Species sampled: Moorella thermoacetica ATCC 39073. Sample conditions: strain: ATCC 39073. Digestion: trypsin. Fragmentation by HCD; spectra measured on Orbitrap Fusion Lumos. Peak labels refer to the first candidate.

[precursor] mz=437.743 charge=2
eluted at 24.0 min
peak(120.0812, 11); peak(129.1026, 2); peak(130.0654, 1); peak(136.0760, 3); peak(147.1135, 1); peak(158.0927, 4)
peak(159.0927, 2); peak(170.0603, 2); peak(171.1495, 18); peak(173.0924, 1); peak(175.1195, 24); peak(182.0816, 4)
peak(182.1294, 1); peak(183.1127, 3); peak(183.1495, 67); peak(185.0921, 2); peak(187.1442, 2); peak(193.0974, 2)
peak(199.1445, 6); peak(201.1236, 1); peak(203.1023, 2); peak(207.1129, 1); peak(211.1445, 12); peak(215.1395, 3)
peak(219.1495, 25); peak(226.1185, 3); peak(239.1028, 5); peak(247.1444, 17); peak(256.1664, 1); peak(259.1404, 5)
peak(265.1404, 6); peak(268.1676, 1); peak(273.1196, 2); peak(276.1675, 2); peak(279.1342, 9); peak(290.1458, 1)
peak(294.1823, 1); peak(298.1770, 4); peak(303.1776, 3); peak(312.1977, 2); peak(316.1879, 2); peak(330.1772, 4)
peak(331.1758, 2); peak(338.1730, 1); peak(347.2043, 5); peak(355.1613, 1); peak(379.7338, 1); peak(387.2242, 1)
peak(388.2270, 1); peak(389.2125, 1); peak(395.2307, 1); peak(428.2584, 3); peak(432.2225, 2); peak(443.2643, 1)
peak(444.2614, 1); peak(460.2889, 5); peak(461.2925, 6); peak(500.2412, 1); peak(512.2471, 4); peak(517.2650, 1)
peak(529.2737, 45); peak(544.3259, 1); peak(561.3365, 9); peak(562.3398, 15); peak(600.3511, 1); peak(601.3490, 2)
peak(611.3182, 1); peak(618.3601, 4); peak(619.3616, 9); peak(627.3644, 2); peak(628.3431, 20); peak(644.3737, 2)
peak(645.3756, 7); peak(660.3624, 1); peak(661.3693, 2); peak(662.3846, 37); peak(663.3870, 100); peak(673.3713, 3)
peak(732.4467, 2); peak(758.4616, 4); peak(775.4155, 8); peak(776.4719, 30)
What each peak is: 175.1195 y1; 432.2225 y3; 529.2737 y4; 265.1404 y4^2+; 628.3431 y5; 775.4155 y6; 247.1444 b2; 443.2643 b4; 158.0927 y1-NH3; 512.2471 y4-NH3; 611.3182 y5-NH3; 219.1495 a2; 355.1613 internal-PQE; 120.0812 imm. F
Proposed sequence: VFVPQER (98%)
Elemental formula: C40H63N11O11
Calculated mass: 873.4709 Da
Matched intensity: 28%
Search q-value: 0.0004
Precursor neutral mass: 873.471 Da